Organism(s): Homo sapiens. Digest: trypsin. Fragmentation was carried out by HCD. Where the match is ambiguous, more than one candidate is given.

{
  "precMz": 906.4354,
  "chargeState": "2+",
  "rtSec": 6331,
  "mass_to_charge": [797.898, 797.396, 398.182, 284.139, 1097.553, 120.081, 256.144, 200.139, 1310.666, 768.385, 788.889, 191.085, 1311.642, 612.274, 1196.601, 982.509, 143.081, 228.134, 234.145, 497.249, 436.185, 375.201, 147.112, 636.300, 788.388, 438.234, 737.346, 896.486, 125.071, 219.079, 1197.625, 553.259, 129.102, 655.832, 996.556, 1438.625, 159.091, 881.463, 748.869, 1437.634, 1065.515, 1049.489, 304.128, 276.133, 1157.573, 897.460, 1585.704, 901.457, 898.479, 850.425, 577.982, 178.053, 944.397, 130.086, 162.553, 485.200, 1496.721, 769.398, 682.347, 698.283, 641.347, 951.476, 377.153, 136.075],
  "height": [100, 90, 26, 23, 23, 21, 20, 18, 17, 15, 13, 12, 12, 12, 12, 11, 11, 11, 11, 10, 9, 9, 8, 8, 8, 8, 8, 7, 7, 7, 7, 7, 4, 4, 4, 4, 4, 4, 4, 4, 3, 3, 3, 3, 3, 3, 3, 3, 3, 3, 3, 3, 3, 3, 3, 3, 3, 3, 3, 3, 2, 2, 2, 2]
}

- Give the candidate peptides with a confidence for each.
  1. SMPWNVDTLSKDGFSK (confident, 99%)

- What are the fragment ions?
  imm(F) 120.081, y1-H2O 129.102, y1-NH3 130.086, y1 147.112, imm(W) 159.091, a2 191.085, b2 219.079, y2 234.145, int. PW-CO 256.144, int. PW 284.139, int. PWN 398.182, y4 438.234, int. PWNV 497.249, y5 553.259, int. PWNVD 612.274, y12 2+ 655.832, b6-NH3 698.283, y13 2+ 748.869, y7 768.385, y14-H2O 2+ 788.388, y14-NH3 2+ 788.889, y14 2+ 797.396, y14 2+ M+1 797.898, y8 881.463, y9 982.509, y10 1097.553, y11 1196.601, y12 1310.666, y13 1496.721

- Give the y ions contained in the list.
  y1, y2, y4, y5, y7, y8, y9, y10, y11, y12, y13 and y14.